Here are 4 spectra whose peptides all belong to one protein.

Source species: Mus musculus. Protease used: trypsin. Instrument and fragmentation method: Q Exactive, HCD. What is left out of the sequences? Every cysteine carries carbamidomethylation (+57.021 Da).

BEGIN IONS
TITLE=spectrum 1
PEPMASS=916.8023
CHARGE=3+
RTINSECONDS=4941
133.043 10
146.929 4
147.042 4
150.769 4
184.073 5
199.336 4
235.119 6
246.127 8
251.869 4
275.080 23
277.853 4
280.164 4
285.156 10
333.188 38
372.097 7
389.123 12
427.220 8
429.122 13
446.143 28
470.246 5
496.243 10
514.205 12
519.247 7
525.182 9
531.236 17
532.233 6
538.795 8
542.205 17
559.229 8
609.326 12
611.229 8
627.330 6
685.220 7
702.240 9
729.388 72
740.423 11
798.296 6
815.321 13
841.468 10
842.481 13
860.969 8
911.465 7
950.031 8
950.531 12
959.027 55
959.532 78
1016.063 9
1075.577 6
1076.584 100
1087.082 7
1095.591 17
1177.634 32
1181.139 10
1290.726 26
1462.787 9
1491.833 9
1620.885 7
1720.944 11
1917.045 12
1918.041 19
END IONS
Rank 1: CNNGICIPVTESILTPHIPALDGTR (0.99)
Fragment annotation:
| m/z | ion |
|---|---|
| 133.043 | a(1) |
| 235.119 | internal PH |
| 275.080 | b(2) |
| 285.156 | internal NGI |
| 333.188 | y(3) |
| 372.097 | b(3)-NH3 |
| 389.123 | b(3) |
| 427.220 | internal PVTE |
| 429.122 | b(4)-NH3 |
| 446.143 | b(4) |
| 470.246 | internal CIPV |
| 531.236 | a(5) |
| 538.795 | y(10)²⁺ |
| 542.205 | b(5)-NH3 |
| 559.229 | b(5) |
| 702.240 | b(6)-NH3 |
| 729.388 | y(7) |
| 815.321 | b(7)-NH3 |
| 842.481 | y(8) |
| 860.969 | y(16)²⁺ |
| 950.031 | y(18)-H2O²⁺ |
| 950.531 | y(18)-H2O²⁺+i |
| 959.027 | y(18)²⁺ |
| 959.532 | y(18)²⁺+i |
| 1076.584 | y(10) |
| 1087.082 | y(20)-NH3²⁺ |
| 1095.591 | y(20)²⁺ |
| 1177.634 | y(11) |
| 1290.726 | y(12) |
| 1917.045 | y(18) |
| 1918.041 | y(18)+i |

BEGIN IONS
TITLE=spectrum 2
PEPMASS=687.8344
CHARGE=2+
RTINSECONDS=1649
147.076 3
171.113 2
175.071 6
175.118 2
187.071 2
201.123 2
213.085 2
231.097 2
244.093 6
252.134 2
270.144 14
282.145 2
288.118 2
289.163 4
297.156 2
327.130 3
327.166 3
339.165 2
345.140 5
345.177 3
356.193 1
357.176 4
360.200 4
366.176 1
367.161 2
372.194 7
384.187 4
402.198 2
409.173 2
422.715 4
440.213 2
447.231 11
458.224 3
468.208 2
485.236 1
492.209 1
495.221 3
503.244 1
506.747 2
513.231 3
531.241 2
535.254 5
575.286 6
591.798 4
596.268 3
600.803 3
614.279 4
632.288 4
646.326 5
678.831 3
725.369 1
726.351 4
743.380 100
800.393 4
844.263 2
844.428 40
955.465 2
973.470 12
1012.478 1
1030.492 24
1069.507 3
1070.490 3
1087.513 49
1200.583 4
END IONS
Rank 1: SSLGGETPAQSANR (0.99)
Fragment annotation:
| m/z | ion |
|---|---|
| 147.076 | a(2) |
| 171.113 | internal LG |
| 175.071 | b(2) |
| 175.118 | y(1) |
| 187.071 | internal GE |
| 201.123 | internal SL |
| 213.085 | internal ET-H2O |
| 231.097 | internal ET |
| 244.093 | internal GGE |
| 270.144 | b(3)-H2O |
| 288.118 | internal GET |
| 289.163 | y(2) |
| 297.156 | internal PAQ |
| 327.166 | b(4)-H2O |
| 345.140 | internal GGET |
| 345.177 | b(4) |
| 357.176 | internal LGGE |
| 360.200 | y(3) |
| 372.194 | y(7)²⁺ |
| 384.187 | b(5)-H2O |
| 402.198 | b(5) |
| 422.715 | y(8)²⁺ |
| 447.231 | y(4) |
| 503.244 | a(6) |
| 506.747 | y(10)-H2O²⁺ |
| 513.231 | b(6)-H2O |
| 531.241 | b(6) |
| 535.254 | y(11)-H2O²⁺ |
| 575.286 | y(5) |
| 591.798 | y(12)-H2O²⁺ |
| 600.803 | y(12)²⁺ |
| 614.279 | b(7)-H2O |
| 632.288 | b(7) |
| 646.326 | y(6) |
| 678.831 | precursor-H2O²⁺ |
| 725.369 | y(7)-H2O |
| 726.351 | y(7)-NH3 |
| 743.380 | y(7) |
| 844.428 | y(8) |
| 955.465 | y(9)-H2O |
| 973.470 | y(9) |
| 1012.478 | y(10)-H2O |
| 1030.492 | y(10) |
| 1069.507 | y(11)-H2O |
| 1070.490 | y(11)-NH3 |
| 1087.513 | y(11) |

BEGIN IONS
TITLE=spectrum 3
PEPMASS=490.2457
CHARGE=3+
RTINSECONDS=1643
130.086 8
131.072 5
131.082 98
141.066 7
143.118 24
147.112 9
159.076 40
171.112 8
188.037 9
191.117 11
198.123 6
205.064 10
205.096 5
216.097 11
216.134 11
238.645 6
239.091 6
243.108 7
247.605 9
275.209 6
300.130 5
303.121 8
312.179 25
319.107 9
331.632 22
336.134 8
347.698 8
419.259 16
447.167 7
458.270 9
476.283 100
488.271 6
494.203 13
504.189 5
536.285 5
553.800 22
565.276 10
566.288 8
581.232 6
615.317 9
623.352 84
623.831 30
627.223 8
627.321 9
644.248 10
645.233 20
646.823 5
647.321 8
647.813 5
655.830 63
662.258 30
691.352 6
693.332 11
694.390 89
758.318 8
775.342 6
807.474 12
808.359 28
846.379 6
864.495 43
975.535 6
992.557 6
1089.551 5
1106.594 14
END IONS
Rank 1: SAGM(+15.99)NQGLAFGGSKK (0.99)
Fragment annotation:
| m/z | ion |
|---|---|
| 130.086 | y(1)-NH3 |
| 131.082 | a(2) |
| 141.066 | b(2)-H2O |
| 143.118 | internal GL-CO |
| 147.112 | y(1) |
| 159.076 | b(2) |
| 171.112 | internal GL |
| 198.123 | internal SK-H2O |
| 205.064 | internal GM(+15.99) |
| 205.096 | internal FG |
| 216.097 | b(3) |
| 216.134 | internal SK |
| 238.645 | y(5)²⁺ |
| 243.108 | internal NQ |
| 275.209 | y(2) |
| 300.130 | internal NQG |
| 312.179 | y(6)²⁺ |
| 319.107 | internal GM(+15.99)N |
| 347.698 | y(7)²⁺ |
| 419.259 | y(4) |
| 447.167 | internal GM(+15.99)NQ |
| 458.270 | y(5)-H2O |
| 476.283 | y(5) |
| 488.271 | y(10)-NH3²⁺ |
| 553.800 | y(11)²⁺ |
| 623.352 | y(6) |
| 623.831 | y(13)-CH4SO²⁺ |
| 627.321 | y(12)²⁺ |
| 644.248 | b(7)-H2O |
| 645.233 | b(7)-NH3 |
| 646.823 | y(13)-H2O²⁺ |
| 647.321 | y(13)-NH3²⁺ |
| 655.830 | y(13)²⁺ |
| 662.258 | b(7) |
| 691.352 | y(14)²⁺ |
| 694.390 | y(7) |
| 758.318 | b(8)-NH3 |
| 775.342 | b(8) |
| 807.474 | y(8) |
| 846.379 | b(9) |
| 864.495 | y(9) |
| 975.535 | y(10)-NH3 |
| 992.557 | y(10) |
| 1106.594 | y(11) |

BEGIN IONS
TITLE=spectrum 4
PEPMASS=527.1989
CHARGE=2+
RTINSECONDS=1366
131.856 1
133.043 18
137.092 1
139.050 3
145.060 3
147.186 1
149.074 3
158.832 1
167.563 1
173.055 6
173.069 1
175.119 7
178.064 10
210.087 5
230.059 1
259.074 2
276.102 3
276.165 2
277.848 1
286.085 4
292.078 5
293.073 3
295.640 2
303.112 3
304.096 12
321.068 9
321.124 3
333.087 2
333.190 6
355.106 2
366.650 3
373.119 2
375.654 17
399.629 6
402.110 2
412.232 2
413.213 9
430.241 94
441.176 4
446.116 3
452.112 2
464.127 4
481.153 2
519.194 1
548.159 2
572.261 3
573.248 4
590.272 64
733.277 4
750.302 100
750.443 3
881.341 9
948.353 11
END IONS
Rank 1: DGMCCPGTR (0.99)
Fragment annotation:
| m/z | ion |
|---|---|
| 133.043 | imm C(cam) |
| 145.060 | a(2) |
| 173.055 | b(2) |
| 175.119 | y(1) |
| 276.102 | a(3) |
| 276.165 | y(2) |
| 286.085 | b(3)-H2O |
| 292.078 | internal MC |
| 293.073 | internal CC-CO |
| 295.640 | y(5)²⁺ |
| 304.096 | b(3) |
| 321.068 | internal CC |
| 333.190 | y(3) |
| 366.650 | y(6)-H2O²⁺ |
| 375.654 | y(6)²⁺ |
| 412.232 | y(4)-H2O |
| 413.213 | y(4)-NH3 |
| 430.241 | y(4) |
| 441.176 | y(7)²⁺ |
| 446.116 | b(4)-H2O |
| 452.112 | internal MCC |
| 464.127 | b(4) |
| 572.261 | y(5)-H2O |
| 573.248 | y(5)-NH3 |
| 590.272 | y(5) |
| 733.277 | y(6)-NH3 |
| 750.302 | y(6) |
| 881.341 | y(7) |

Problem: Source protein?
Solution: Dickkopf-related protein 2 (Dkk2, Q9QYZ8).

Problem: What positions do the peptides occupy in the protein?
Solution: SSLGGETPAQSANR (40-53), SAGMNQGLAFGGSKK (54-68), DGMCCPGTR (113-121), CNNGICIPVTESILTPHIPALDGTR (122-146).

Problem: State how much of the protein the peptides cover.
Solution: Of 259 residues, they cover 63 (24%).